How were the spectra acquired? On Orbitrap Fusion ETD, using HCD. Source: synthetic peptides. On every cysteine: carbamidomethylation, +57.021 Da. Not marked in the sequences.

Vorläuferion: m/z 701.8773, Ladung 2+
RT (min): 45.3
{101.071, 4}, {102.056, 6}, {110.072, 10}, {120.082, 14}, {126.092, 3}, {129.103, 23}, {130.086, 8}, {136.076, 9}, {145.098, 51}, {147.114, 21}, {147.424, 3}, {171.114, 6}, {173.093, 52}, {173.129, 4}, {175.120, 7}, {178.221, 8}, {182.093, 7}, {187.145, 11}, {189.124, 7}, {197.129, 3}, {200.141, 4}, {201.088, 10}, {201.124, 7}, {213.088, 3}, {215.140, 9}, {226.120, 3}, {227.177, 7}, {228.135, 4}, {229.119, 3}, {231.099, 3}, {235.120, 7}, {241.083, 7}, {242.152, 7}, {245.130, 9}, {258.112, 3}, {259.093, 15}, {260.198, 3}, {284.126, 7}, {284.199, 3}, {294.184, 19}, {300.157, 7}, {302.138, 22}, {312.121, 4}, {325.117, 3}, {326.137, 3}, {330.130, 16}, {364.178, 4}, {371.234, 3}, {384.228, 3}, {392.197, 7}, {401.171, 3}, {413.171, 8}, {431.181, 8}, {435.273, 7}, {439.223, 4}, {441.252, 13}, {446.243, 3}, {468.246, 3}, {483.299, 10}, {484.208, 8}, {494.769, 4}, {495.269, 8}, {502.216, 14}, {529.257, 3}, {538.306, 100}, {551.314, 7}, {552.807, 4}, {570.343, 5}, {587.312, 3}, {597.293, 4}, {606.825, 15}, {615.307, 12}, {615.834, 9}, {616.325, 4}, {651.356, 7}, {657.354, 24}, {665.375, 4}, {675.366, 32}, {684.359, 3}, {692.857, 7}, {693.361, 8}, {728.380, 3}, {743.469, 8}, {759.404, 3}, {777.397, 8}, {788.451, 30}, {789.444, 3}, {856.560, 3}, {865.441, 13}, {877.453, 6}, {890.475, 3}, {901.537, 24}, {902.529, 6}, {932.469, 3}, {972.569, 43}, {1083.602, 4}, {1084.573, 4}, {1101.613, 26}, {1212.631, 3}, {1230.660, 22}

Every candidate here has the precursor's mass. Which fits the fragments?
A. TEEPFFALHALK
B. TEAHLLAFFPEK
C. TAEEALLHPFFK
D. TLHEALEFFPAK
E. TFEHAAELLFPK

TAEEALLHPFFK, listed as C. Matching b and y ions: 4 for A, 7 for B, 20 for C, 4 for D and 2 for E.

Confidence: 0.99
Labelled peaks:
ion	m/z
y4	538.306
b2	173.093
a2	145.098
y8	972.569
y5	675.366
y6	788.451
y9	1101.613
y7	901.537
y1-H2O	129.103
y10	1230.660
b3	302.138
y1	147.114
y2	294.184
internal AEE	330.130
y10-H2O++	606.825
internal EE	259.093
imm(F)	120.082
b5	502.216
b8	865.441
y3	441.252
b6	615.307
internal AE	201.088
imm(H)	110.072
internal PF	245.130
y10++	615.834
b4-H2O	413.171
b4	431.181
p-NH3++	693.361
internal LHPF	495.269
b5-H2O	484.208
y1-NH3	130.086
internal EE-H2O	241.083
y11++	651.356
internal PFF	392.197
internal LL	227.177
internal HP	235.120
y9++	551.314
internal ALLH	435.273
b3-H2O	284.126
y7 M+1	902.529
imm(E)	102.056
internal AEE-H2O	312.121
y10++ M+1	616.325
b6-H2O	597.293
y9-H2O	1083.602
y6 M+1	789.444
a6	587.312
internal AEEA	401.171
b7	728.380
internal HPFF	529.257
internal EE-CO	231.099